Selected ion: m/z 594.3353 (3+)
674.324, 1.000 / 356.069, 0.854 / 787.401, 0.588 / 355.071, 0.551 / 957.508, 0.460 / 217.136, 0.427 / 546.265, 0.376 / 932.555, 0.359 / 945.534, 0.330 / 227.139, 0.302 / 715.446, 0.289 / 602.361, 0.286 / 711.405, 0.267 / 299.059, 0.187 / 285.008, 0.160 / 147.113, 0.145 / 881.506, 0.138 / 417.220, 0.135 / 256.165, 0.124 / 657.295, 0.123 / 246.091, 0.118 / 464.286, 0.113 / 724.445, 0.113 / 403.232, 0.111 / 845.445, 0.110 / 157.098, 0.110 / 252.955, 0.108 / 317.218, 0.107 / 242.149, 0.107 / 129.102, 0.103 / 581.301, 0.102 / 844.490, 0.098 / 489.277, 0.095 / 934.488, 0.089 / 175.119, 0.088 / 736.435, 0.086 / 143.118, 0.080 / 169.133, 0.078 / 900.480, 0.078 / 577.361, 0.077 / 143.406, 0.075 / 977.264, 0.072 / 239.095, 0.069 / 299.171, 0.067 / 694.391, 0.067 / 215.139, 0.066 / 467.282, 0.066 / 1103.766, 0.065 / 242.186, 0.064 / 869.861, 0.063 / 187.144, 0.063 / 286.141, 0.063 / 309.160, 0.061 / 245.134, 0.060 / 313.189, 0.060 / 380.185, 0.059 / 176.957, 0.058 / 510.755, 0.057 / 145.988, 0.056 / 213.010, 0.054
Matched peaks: {"y1": 175.119, "int(LDG)": 286.141, "b3": 313.189, "y3": 417.220, "y4": 546.265, "b6-NH3": 581.301, "y5-NH3": 657.295, "y5": 674.324, "b7-NH3": 694.391, "b7": 711.405, "y6": 787.401, "b9": 881.506, "y7": 900.480, "y8": 957.508}
Candidate peptides:
1. QALLDGLLGLLQENQR (confident)
Mods: none
Precursor mass error: -0.1 ppm
Intensity explained: 34%
Backbone bonds with an ion: 9 of 15
Order not fixed by the main ion series: Q1-L3, L4-L7, N14-Q15

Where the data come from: Organism of origin: Nematostella vectensis. The proteins were cleaved with trypsin. What were the spectra measured on? Q Exactive. Fragments with a clear isotope pattern were recalculated as singly charged ions.